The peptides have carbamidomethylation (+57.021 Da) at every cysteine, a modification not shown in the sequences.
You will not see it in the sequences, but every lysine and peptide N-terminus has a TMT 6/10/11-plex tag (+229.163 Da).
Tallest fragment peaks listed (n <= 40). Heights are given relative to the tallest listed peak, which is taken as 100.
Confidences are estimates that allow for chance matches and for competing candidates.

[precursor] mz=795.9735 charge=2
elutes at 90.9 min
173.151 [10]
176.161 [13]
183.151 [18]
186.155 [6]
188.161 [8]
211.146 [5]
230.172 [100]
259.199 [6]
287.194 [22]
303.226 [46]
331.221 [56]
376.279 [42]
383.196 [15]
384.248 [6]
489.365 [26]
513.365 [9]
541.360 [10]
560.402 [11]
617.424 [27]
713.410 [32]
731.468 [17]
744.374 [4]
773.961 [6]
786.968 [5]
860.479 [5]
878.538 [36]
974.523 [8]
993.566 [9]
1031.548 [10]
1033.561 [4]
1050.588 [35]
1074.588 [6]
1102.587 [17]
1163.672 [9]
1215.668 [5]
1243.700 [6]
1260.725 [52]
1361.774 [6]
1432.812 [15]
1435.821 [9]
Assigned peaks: 376.279 -> y1 +K | 489.365 -> y2 +L | 560.402 -> y3 +A | 617.424 -> y4 +G | 731.468 -> y5 +N | 878.538 -> y6 +F | 993.566 -> y7 +D | 1050.588 -> y8 +G | 1163.672 -> y9 +I | 1260.725 -> y10 +P | 331.221 -> b1 +T | 541.360 -> b3 +PI | 713.410 -> b5 +GD | 860.479 -> b6 +F | 974.523 -> b7 +N | 1031.548 -> b8 +G | 1102.587 -> b9 +A | 1215.668 -> b10 +L | 1033.561 -> y8-17 | 1243.700 -> y10-17 | 303.226 -> a1 | 513.365 -> a3 | 1074.588 -> a9 | 786.968 -> prec-18^2+ | 183.151 -> internal-PI-28 | 211.146 -> internal-PI | 383.196 -> internal-PIGD | 230.172 -> intact tag
Leading candidate: TPIGDFNGALK
Estimated probability: 99%
Mods: only the fixed ones
Elemental formula: C67[13C]8H121N15[15N]2O20
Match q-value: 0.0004
Protein match: Acetyl-CoA acetyltransferase (Dhaf_3545, B8FQA2)
Location: 12-22
Organism: Desulfitobacterium hafniense
Neutral mass: 1589.932 Da

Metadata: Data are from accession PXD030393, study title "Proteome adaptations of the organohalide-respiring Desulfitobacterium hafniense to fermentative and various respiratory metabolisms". This sample is of Desulfitobacterium hafniense DCB-2 origin. The sample: strain: DCB-2; material: cells; extract: OFF-Gel peptide fraction; fraction: 06. Protease used: trypsin. MS/MS on Orbitrap Fusion Lumos, fragmentation by HCD.